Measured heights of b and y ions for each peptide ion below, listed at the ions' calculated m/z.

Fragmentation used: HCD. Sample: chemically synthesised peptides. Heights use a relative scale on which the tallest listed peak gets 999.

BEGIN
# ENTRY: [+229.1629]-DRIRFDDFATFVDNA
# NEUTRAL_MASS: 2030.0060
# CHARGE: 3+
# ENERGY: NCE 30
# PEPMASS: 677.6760
pk 971.486 91 "b14^2";
pk 914.465 908 "b13^2";
pk 856.952 454 "b12^2";
pk 807.417 999 "b11^2";
pk 733.883 493 "b10^2";
pk 683.359 208 "b9^2";
pk 647.841 65 "b8^2";
pk 574.307 649 "b7^2";
pk 516.793 324 "b6^2";
pk 345.197 52 "b1";
pk 319.125 91 "y3";
pk 204.098 195 "y2"
END

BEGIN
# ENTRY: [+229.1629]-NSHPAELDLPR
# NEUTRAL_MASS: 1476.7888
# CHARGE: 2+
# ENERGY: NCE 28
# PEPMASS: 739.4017
pk 1206.632 90 "b9";
pk 1134.590 80 "y10";
pk 1093.548 569 "b8";
pk 1047.558 80 "y9";
pk 978.521 30 "b7";
pk 910.499 390 "y8";
pk 865.437 120 "b6";
pk 736.394 40 "b5";
pk 613.367 130 "y5";
pk 603.819 70 "b9^2";
pk 568.304 450 "b3";
pk 547.277 140 "b8^2";
pk 433.222 20 "b6^2";
pk 431.245 150 "b2";
pk 385.256 999 "y3";
pk 344.213 150 "b1";
pk 272.172 130 "y2";
pk 175.119 90 "y1"
END

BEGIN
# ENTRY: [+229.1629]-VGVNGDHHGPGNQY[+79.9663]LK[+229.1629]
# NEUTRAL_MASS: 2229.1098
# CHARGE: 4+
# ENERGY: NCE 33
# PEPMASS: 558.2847
pk 1045.538 30 "b8";
pk 908.479 110 "b7";
pk 871.386 60 "b14^2";
pk 771.420 150 "b6";
pk 749.871 240 "b13^2";
pk 732.389 340 "y3";
pk 685.842 539 "b12^2";
pk 628.820 180 "b11^2";
pk 600.310 20 "b10^2";
pk 599.371 20 "b4";
pk 593.297 30 "y8^2";
pk 581.260 400 "b14^3";
pk 551.783 260 "b9^2";
pk 523.272 170 "b8^2";
pk 500.250 400 "b13^3";
pk 489.360 899 "y2";
pk 485.328 100 "b3";
pk 457.564 300 "b12^3";
pk 454.743 30 "b7^2";
pk 430.728 90 "y4^2";
pk 419.549 40 "b11^3";
pk 386.260 110 "b2";
pk 376.276 999 "y1";
pk 329.239 20 "b1";
pk 245.184 30 "y2^2"
END

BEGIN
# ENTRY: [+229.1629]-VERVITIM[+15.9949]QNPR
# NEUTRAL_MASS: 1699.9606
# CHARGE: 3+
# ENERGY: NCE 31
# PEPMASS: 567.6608
pk 715.405 999 "b10^2";
pk 661.309 333 "y5";
pk 658.384 333 "b9^2";
pk 594.355 333 "b8^2";
pk 520.837 333 "b7^2";
pk 514.273 333 "y4";
pk 464.295 333 "b6^2";
pk 307.695 999 "b3^2";
pk 272.172 666 "y2";
pk 175.119 666 "y1"
END

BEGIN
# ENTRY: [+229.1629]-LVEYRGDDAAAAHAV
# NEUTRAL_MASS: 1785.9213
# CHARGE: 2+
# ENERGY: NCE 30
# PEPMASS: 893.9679
pk 1461.754 280 "b12";
pk 1444.682 50 "y14";
pk 1390.716 70 "b11";
pk 1319.679 40 "b10";
pk 1216.571 60 "y12";
pk 1177.605 140 "b8";
pk 1062.578 80 "b7";
pk 890.530 20 "b5";
pk 835.428 619 "b14^2";
pk 799.910 999 "b13^2";
pk 731.380 400 "b12^2";
pk 725.358 40 "y8";
pk 695.862 140 "b11^2";
pk 660.343 20 "b10^2";
pk 624.825 30 "b9^2";
pk 610.331 100 "y7";
pk 589.306 120 "b8^2";
pk 571.365 90 "b3";
pk 539.294 20 "y6";
pk 531.793 20 "b7^2";
pk 468.257 20 "y5";
pk 442.323 40 "b2";
pk 397.219 80 "y4";
pk 343.254 70 "b1";
pk 326.182 240 "y3"
END

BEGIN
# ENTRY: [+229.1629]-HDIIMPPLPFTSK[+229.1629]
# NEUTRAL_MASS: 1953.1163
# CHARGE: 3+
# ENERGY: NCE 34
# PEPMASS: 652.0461
pk 1146.654 130 "b8";
pk 1115.666 60 "y8";
pk 1018.613 100 "y7";
pk 936.517 20 "b6";
pk 921.561 50 "y6";
pk 839.465 999 "b5";
pk 808.477 979 "y5";
pk 711.424 250 "y4";
pk 708.424 639 "b4";
pk 595.340 460 "b3";
pk 573.831 10 "b8^2";
pk 564.355 639 "y3";
pk 558.337 839 "y8^2";
pk 517.289 30 "b7^2";
pk 509.810 20 "y7^2";
pk 482.256 290 "b2";
pk 468.762 270 "b6^2";
pk 463.308 320 "y2";
pk 461.284 20 "y6^2";
pk 420.236 240 "b5^2";
pk 404.742 460 "y5^2";
pk 376.276 160 "y1";
pk 367.229 50 "b1";
pk 356.216 10 "y4^2";
pk 354.716 210 "b4^2";
pk 298.174 120 "b3^2";
pk 241.632 20 "b2^2"
END

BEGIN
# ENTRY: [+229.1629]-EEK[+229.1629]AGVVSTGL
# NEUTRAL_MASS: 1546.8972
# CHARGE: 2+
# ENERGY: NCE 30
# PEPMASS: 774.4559
pk 1258.741 20 "b8";
pk 1189.699 20 "y10";
pk 1171.709 50 "b7";
pk 1072.640 50 "b6";
pk 1060.656 20 "y9";
pk 973.572 20 "b5";
pk 916.550 30 "b4";
pk 845.513 20 "b3";
pk 708.909 290 "b10^2";
pk 680.398 360 "b9^2";
pk 629.874 599 "b8^2";
pk 586.358 999 "b7^2";
pk 536.824 659 "b6^2";
pk 488.255 70 "b2";
pk 487.290 140 "b5^2";
pk 476.271 30 "y5";
pk 377.203 60 "y4";
pk 359.213 90 "b1";
pk 290.171 80 "y3";
pk 189.123 70 "y2";
pk 132.102 10 "y1"
END

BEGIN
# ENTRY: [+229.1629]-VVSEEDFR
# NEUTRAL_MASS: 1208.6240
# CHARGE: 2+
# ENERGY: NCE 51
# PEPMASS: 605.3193
pk 888.451 10 "b6";
pk 773.424 20 "b5";
pk 644.382 80 "b4";
pk 566.257 10 "y4";
pk 515.339 150 "b3";
pk 437.214 30 "y3";
pk 428.307 190 "b2";
pk 329.239 480 "b1";
pk 322.187 999 "y2";
pk 175.119 819 "y1"
END

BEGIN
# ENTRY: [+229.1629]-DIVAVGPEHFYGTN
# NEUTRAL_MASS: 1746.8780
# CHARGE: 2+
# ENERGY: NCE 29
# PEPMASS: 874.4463
pk 1147.631 30 "b9";
pk 1021.437 30 "y9";
pk 1010.572 180 "b8";
pk 808.420 40 "b13^2";
pk 784.477 140 "b6";
pk 757.896 100 "b12^2";
pk 738.321 40 "y6";
pk 729.385 160 "b11^2";
pk 727.455 250 "b5";
pk 647.853 410 "b10^2";
pk 628.387 270 "b4";
pk 601.262 30 "y5";
pk 574.319 999 "b9^2";
pk 557.350 180 "b3";
pk 458.281 110 "b2";
pk 454.193 20 "y4";
pk 345.197 130 "b1";
pk 291.130 30 "y3";
pk 234.108 30 "y2";
pk 133.061 30 "y1"
END

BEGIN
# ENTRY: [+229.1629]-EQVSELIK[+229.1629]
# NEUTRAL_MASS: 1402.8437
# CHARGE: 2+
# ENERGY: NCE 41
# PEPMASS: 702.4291
pk 1045.646 40 "y7";
pk 1028.583 100 "b7";
pk 917.587 80 "y6";
pk 915.498 340 "b6";
pk 818.518 250 "y5";
pk 802.414 739 "b5";
pk 731.486 80 "y4";
pk 673.372 320 "b4";
pk 602.444 230 "y3";
pk 586.340 350 "b3";
pk 489.360 320 "y2";
pk 487.271 999 "b2";
pk 376.276 739 "y1";
pk 359.213 799 "b1"
END

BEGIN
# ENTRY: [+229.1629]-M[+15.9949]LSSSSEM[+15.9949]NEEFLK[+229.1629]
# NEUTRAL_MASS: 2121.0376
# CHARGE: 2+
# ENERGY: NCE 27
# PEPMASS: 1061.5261
pk 1746.776 50 "b13";
pk 1745.847 70 "y13";
pk 1632.762 70 "y12";
pk 1545.730 70 "y11";
pk 1486.624 60 "b11";
pk 1458.698 60 "y10";
pk 1155.592 100 "y7";
pk 967.460 190 "b7";
pk 894.513 60 "y5";
pk 873.427 40 "y13^2";
pk 838.418 70 "b6";
pk 765.471 270 "y4";
pk 751.386 110 "b5";
pk 664.354 160 "b4";
pk 636.428 440 "y3";
pk 577.322 210 "b3";
pk 490.290 320 "b2";
pk 489.360 380 "y2";
pk 377.206 430 "b1";
pk 376.276 999 "y1"
END